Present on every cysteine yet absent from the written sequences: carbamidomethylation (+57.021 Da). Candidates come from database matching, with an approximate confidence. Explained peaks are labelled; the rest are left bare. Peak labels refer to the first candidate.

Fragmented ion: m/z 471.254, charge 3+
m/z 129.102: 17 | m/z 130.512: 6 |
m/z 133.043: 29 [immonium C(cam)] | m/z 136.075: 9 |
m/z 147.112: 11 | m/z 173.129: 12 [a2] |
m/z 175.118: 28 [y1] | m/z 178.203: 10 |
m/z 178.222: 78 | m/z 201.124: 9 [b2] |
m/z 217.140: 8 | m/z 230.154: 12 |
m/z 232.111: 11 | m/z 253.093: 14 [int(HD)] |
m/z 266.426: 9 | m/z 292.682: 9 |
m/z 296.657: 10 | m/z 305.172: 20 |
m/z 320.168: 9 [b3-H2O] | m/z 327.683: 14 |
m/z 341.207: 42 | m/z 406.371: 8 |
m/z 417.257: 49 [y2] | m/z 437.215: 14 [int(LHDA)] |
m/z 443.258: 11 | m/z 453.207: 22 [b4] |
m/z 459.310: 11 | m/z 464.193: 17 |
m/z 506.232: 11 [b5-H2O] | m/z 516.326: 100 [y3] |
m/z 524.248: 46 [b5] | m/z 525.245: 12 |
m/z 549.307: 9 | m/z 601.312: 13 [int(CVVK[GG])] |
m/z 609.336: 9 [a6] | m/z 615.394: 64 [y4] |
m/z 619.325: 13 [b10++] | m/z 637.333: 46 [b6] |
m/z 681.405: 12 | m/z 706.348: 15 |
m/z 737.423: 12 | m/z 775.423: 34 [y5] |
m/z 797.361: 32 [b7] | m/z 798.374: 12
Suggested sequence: SLHDALCVVK[GG]R 0.99
PTMs: a diglycine remnant of ubiquitin on K10; Monoisotopic mass: 1410.7402 Da; Backbone bonds with an ion: 8 of 10; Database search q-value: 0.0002; Measured neutral mass: 1410.740 Da

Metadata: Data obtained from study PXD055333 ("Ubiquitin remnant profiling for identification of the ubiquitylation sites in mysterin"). The analysed material came from Homo sapiens. Experimental condition: strain: HEK293T; material: cells; extract: K-ε-GG ubiquitin remnant peptide enrichment. Digested with trypsin. Acquisition: HCD on Orbitrap Fusion Lumos.